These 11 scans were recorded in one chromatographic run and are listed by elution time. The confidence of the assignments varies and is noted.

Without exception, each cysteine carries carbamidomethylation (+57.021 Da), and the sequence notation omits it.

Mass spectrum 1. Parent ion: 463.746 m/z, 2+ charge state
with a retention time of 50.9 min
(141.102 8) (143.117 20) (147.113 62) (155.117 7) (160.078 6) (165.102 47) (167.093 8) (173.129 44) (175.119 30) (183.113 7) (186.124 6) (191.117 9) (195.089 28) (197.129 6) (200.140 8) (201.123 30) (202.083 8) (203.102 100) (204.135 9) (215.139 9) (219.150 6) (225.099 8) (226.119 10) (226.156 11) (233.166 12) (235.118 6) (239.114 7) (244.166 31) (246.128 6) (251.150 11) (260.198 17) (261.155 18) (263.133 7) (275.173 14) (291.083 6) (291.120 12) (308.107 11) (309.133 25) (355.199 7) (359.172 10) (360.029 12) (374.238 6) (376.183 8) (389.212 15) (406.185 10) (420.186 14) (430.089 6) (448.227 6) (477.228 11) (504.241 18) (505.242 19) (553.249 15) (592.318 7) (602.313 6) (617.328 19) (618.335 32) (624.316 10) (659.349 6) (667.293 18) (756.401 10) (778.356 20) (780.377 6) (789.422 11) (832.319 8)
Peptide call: HGNPFNLK, probability 99%
Interpreted peaks: y1 at 147.113 | a2 at 167.093 | b2 at 195.089 | y2 at 260.198 | y4 2+ at 261.155 | b3-H2O at 291.120 | b3 at 309.133 | int. NPF at 359.172 | y3 at 374.238 | b4 at 406.185 | b5 at 553.249 | b6 at 667.293 | b7 at 780.377 | y7 at 789.422

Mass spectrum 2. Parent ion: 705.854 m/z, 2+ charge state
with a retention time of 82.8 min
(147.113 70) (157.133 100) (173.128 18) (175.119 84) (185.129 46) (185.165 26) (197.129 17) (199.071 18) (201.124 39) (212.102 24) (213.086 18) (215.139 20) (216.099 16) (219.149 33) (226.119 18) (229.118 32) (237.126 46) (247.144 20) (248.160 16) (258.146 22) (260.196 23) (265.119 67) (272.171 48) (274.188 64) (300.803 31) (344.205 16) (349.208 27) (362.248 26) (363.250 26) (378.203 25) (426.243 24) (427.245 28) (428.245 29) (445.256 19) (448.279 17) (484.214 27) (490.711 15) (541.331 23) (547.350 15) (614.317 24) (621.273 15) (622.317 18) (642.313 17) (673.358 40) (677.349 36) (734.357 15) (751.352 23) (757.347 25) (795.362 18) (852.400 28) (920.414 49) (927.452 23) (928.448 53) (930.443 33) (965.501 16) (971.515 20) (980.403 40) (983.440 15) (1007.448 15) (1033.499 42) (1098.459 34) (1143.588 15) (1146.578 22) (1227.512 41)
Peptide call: TYIIGELHPD[-18.0106]DR, probability 45%; alternatively TYIIGELHPDD[-18.0106]R, probability 45%
Interpreted peaks for the leading candidate: y1 at 175.119 | a2 at 237.126 | b2 at 265.119 | b3 at 378.203 | y4 at 484.214 | y5 at 621.273 | b6 at 677.349 | y6 at 734.357 | y8 at 920.414 | y9 at 1033.499 | y10 at 1146.578

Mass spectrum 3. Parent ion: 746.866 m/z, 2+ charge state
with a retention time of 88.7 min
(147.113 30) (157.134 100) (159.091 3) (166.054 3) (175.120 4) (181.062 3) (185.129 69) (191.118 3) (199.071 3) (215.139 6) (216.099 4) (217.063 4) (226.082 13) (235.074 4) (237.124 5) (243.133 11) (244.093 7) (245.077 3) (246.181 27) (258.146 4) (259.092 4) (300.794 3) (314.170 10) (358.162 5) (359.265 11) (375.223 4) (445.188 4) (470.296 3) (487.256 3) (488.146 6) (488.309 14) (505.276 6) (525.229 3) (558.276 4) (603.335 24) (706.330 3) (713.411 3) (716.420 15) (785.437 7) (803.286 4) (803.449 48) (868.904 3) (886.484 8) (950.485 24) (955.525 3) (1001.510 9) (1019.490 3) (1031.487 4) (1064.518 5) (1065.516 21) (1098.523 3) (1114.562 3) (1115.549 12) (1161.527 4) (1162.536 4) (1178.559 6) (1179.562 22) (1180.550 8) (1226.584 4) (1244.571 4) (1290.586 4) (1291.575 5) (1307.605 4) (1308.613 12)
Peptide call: ALENN[+0.9840]M[+15.9949]SLDEIVK, probability 85%; alternatively ALEN[+0.9840]NM[+15.9949]SLDEIVK, probability 10%
Interpreted peaks for the leading candidate: y1 at 147.113 | a2 at 157.134 | b2 at 185.129 | int. LE-CO at 215.139 | int. EN-CO at 216.099 | int. M[+15.9949]S-H2O at 217.063 | int. EN-H2O at 226.082 | int. M[+15.9949]S at 235.074 | int. LE at 243.133 | int. EN at 244.093 | int. DE at 245.077 | y2 at 246.181 | b3 at 314.170 | int. LDE at 358.162 | y3 at 359.265 | y4-H2O at 470.296 | y4 at 488.309 | b5-H2O at 525.229 | y5 at 603.335 | y6 at 716.420 | y7-H2O at 785.437 | y7 at 803.449 | y8-CH4SO at 886.484 | y8 at 950.485 | y9-CH4SO at 1001.510 | y9 at 1065.516 | y10-NH3 at 1162.536 | y10 at 1179.562 | y11-H2O at 1290.586 | y11-NH3 at 1291.575 | y11 at 1308.613

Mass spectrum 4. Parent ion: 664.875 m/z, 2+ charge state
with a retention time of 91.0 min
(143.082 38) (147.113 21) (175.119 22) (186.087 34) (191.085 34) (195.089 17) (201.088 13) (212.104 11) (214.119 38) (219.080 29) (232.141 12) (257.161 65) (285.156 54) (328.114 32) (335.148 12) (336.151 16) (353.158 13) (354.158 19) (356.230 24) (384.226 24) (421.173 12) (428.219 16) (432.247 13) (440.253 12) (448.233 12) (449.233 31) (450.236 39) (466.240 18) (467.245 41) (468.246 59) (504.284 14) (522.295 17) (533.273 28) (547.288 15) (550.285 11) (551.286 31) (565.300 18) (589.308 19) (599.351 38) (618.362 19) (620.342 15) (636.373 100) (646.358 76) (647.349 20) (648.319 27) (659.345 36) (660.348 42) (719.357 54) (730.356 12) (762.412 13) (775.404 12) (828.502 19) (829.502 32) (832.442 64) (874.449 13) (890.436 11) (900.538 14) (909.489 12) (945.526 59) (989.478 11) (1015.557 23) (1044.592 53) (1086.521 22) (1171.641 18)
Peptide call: GAGVVIIASEDAVK, probability 99%
Interpreted peaks: y1 at 147.113 | b3 at 186.087 | a4 at 257.161 | b4 at 285.156 | a5 at 356.230 | b5 at 384.226 | y4 at 432.247 | y6 at 648.319 | y7 at 719.357 | y8 at 832.442 | y9 at 945.526 | y10 at 1044.592

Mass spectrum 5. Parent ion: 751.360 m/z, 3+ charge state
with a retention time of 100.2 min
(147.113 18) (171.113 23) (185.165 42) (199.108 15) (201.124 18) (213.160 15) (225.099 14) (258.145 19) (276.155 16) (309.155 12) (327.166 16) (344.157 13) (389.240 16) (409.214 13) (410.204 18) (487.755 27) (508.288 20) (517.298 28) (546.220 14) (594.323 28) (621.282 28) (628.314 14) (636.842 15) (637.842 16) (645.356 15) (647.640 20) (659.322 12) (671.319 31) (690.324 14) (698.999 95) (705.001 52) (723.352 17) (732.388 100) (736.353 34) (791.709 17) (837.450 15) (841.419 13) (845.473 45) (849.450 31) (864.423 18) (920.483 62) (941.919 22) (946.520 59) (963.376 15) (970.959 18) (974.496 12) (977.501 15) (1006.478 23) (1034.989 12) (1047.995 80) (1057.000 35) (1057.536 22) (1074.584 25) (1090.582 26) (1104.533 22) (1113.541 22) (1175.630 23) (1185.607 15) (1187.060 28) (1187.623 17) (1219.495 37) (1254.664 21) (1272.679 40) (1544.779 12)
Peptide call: SNSHSSTFDAGAGIALNDNFVK, probability 90%
Interpreted peaks: y1 at 147.113 | y9-H2O 2+ at 508.288 | b11 2+ at 546.220 | y13-NH3 2+ at 636.842 | y13 2+ at 645.356 | y6 at 736.353 | y7 at 849.450 | y8 at 920.483 | b9 at 963.376 | y10 at 1090.582 | b13 at 1219.495 | y13-NH3 at 1272.679

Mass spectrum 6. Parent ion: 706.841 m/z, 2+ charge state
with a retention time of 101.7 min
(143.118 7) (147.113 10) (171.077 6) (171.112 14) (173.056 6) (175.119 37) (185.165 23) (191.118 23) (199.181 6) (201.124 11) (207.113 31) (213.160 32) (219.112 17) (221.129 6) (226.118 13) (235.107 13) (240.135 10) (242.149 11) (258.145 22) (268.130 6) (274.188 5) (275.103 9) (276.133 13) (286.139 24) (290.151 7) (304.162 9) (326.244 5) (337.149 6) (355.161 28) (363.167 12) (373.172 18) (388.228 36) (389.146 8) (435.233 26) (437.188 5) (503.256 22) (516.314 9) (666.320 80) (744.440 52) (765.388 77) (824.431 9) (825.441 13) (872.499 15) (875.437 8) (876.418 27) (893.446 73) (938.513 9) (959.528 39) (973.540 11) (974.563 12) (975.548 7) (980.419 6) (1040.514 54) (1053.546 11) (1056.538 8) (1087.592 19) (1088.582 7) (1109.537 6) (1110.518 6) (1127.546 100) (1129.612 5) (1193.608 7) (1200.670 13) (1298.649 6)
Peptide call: N[+0.9840]GISFQVYDNVR, probability 95%
Interpreted peaks: int. GI-CO at 143.118 | int. GI at 171.112 | b2 at 173.056 | y1 at 175.119 | int. IS at 201.124 | int. SF-CO at 207.113 | int. SF at 235.107 | a3 at 258.145 | b3-H2O at 268.130 | y2 at 274.188 | int. FQ at 276.133 | b3 at 286.139 | b4-H2O at 355.161 | int. SFQ at 363.167 | b4 at 373.172 | y3 at 388.228 | y4 at 503.256 | y5 at 666.320 | y6 at 765.388 | y7-H2O at 875.437 | y7-NH3 at 876.418 | y7 at 893.446 | y8 at 1040.514 | y9-H2O at 1109.537 | y9-NH3 at 1110.518 | y9 at 1127.546

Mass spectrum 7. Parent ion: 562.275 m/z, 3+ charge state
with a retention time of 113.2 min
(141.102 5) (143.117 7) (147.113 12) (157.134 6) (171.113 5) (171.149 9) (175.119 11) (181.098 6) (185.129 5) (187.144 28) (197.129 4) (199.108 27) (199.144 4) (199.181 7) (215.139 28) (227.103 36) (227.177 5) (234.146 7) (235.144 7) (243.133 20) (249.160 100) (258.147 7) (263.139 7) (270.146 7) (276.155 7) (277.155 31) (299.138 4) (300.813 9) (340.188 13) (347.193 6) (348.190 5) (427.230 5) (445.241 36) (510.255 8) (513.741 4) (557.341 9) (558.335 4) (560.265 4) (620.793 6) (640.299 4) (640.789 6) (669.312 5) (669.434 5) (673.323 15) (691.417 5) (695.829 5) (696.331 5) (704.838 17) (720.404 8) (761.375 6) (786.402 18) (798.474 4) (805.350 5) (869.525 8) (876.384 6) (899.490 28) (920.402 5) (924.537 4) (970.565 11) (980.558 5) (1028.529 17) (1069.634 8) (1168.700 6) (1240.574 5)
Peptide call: YIAPTILTDVDPNSK, carrying a calcium ion in place of two protons (+37.947 Da) at an undetermined site, probability 90%
Interpreted peaks: y1 at 147.113 | y2 at 234.146 | a2 at 249.160 | int. APT at 270.146 | b2 at 277.155 | b3 at 348.190 | b4-H2O at 427.230 | b4 at 445.241 | y5 at 560.265 | y11 2+ at 620.793 | y12 2+ at 669.312 | y13-H2O 2+ at 695.829 | y13-NH3 2+ at 696.331 | y13 2+ at 704.838 | y14 2+ at 761.375 | b11 at 1240.574

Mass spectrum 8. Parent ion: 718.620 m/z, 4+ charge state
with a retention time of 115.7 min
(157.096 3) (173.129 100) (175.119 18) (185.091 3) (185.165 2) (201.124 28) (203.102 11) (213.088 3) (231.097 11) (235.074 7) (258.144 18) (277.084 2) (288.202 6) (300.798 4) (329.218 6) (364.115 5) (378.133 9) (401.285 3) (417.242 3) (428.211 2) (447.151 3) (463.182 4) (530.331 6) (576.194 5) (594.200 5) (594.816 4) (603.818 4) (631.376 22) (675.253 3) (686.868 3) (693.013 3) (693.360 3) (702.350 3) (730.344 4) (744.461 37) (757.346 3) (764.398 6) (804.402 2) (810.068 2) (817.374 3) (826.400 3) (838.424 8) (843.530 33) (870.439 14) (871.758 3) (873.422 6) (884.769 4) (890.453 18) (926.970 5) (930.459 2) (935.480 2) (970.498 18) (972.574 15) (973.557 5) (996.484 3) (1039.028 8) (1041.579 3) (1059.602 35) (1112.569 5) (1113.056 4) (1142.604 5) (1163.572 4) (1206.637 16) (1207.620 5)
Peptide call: SLGVSTTFHSLPDVYHELSRPELER picked at isotope +2, probability 90%
Interpreted peaks: int. GV at 157.096 | a2 at 173.129 | y1 at 175.119 | int. PD-CO at 185.091 | b2 at 201.124 | int. TT at 203.102 | int. PD at 213.088 | b3 at 258.144 | y3 at 417.242 | y17 3+ at 693.013 | y12 2+ at 764.398 | y21 3+ at 838.424 | y14 2+ at 870.439 | y23 3+ at 890.453 | y15 2+ at 926.970 | b9 at 930.459 | y16 2+ at 970.498 | y17 2+ at 1039.028 | y18 2+ at 1112.569

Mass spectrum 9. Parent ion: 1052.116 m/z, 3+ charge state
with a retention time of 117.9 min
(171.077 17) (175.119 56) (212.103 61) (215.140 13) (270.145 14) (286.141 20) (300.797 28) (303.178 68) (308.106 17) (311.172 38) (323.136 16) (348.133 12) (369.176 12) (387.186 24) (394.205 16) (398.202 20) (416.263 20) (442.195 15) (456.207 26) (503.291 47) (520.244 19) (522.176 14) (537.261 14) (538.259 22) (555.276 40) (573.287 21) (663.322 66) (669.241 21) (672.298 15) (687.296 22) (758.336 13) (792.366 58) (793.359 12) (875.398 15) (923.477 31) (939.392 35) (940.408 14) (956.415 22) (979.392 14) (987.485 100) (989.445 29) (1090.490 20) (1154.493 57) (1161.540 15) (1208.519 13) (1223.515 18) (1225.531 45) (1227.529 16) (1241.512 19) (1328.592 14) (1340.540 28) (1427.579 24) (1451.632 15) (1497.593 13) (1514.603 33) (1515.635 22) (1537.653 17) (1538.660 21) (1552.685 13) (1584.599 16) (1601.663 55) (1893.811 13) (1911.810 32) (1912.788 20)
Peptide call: GDITSVFCMTEPNVSSSDATNM[+15.9949]ECSIQR picked at isotope +2, probability 99%
Interpreted peaks: y1 at 175.119 | int. PN at 212.103 | int. IT at 215.140 | b3 at 286.141 | y2 at 303.178 | int. FC at 308.106 | int. PNV at 311.172 | b4-H2O at 369.176 | b4 at 387.186 | int. PNVS at 398.202 | y3 at 416.263 | int. TEPN at 442.195 | b5-H2O at 456.207 | y4 at 503.291 | b6-H2O at 555.276 | b6 at 573.287 | y5 at 663.322 | y6 at 792.366 | y7-CH4SO at 875.398 | y7 at 939.392 | y17 2+ at 956.415 | y8-CH4SO at 989.445 | y9-CH4SO at 1090.490 | y9 at 1154.493 | y10-NH3 at 1208.519 | b11-H2O at 1223.515 | y10 at 1225.531 | b11 at 1241.512 | y11 at 1340.540 | y12 at 1427.579 | y13-NH3 at 1497.593 | y13 at 1514.603 | y14-CH4SO at 1537.653 | y14-CH4SO iso1 at 1538.660 | y14-NH3 at 1584.599 | y14 at 1601.663 | y17-H2O at 1893.811 | y17 at 1911.810

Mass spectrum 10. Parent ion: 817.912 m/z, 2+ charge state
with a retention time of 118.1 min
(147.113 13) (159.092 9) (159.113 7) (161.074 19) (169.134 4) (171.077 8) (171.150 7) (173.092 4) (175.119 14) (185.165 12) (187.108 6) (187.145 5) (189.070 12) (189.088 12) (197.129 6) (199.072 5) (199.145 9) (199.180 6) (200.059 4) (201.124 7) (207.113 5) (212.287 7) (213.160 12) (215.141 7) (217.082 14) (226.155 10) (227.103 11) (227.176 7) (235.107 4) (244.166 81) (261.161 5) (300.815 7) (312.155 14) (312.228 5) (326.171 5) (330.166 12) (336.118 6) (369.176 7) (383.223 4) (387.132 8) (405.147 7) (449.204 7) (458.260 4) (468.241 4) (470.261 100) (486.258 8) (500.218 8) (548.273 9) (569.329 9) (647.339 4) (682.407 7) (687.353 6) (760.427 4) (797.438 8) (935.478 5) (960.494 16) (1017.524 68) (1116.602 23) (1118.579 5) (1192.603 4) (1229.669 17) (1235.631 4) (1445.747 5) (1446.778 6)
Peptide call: GMDTLVGYDLVPEPK picked at isotope +1, probability 99%
Interpreted peaks: y1 at 147.113 | a2 at 161.074 | int. VP-CO at 169.134 | int. LV-CO at 185.165 | int. TL-CO at 187.145 | b2 at 189.070 | int. DT-CO at 189.088 | int. VP at 197.129 | int. DT-H2O at 199.072 | int. LV at 213.160 | int. TL at 215.141 | int. DT at 217.082 | y2-H2O at 226.155 | int. PE at 227.103 | y2 at 244.166 | int. DTL-H2O at 312.155 | int. VPE at 326.171 | int. DTL at 330.166 | int. GYD at 336.118 | b4-H2O at 387.132 | b4 at 405.147 | int. GYDL at 449.204 | y4 at 470.261 | b5-H2O at 500.218 | y5 at 569.329 | y6 at 682.407 | y7 at 797.438 | y8 at 960.494 | y9 at 1017.524 | y10 at 1116.602 | y11 at 1229.669 | y13 at 1445.747

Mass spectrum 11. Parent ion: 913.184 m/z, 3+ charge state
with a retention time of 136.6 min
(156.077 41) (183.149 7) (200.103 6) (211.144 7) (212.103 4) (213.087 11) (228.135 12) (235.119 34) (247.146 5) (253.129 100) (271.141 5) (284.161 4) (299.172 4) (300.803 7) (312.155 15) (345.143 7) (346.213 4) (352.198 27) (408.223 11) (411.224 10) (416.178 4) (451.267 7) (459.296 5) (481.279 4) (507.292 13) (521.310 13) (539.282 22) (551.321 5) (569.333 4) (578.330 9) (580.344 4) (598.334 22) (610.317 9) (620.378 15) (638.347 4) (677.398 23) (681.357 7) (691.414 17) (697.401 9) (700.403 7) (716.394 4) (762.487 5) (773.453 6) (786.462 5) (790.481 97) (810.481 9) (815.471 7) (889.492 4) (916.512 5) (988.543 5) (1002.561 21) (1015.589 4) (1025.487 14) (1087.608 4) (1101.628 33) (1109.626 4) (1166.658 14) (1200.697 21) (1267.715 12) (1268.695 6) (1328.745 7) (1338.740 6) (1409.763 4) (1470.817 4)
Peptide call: LPPNVVAVPDVVQAATGADILVFVVPH, probability 99%
Interpreted peaks: y1 at 156.077 | a2 at 183.149 | int. QA at 200.103 | b2 at 211.144 | int. PN at 212.103 | int. PD at 213.087 | int. VQ at 228.135 | y2-H2O at 235.119 | int. VF at 247.146 | y2 at 253.129 | int. QAA at 271.141 | int. VQA at 299.172 | int. VPD at 312.155 | int. TGAD at 345.143 | int. VFV at 346.213 | y3 at 352.198 | int. PPNV at 408.223 | int. VPDV at 411.224 | y4 at 451.267 | int. LVFV at 459.296 | int. PNVVA at 481.279 | int. PPNVV at 507.292 | b5 at 521.310 | int. PDVVQ at 539.282 | int. PPNVVA at 578.330 | int. PNVVAV at 580.344 | y5 at 598.334 | int. PDVVQA at 610.317 | b6 at 620.378 | b7 at 691.414 | y6 at 697.401 | a8 at 762.487 | b8-NH3 at 773.453 | b8 at 790.481 | y7 at 810.481 | b10 at 1002.561 | b11 at 1101.628 | y10 at 1109.626 | y11 at 1166.658 | b12 at 1200.697 | b13 at 1328.745 | y13 at 1338.740 | b15 at 1470.817

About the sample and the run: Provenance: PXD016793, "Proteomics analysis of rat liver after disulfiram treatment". Species sampled: Rattus norvegicus. Experimental condition: strain: Sprague-Dawley; material: liver; treatment: none (standard diet alone); dose: 0 mg/kg body weight; medium: standard diet; time: 12 weeks. Digestion enzyme: trypsin. These are HCD spectra acquired on Q Exactive.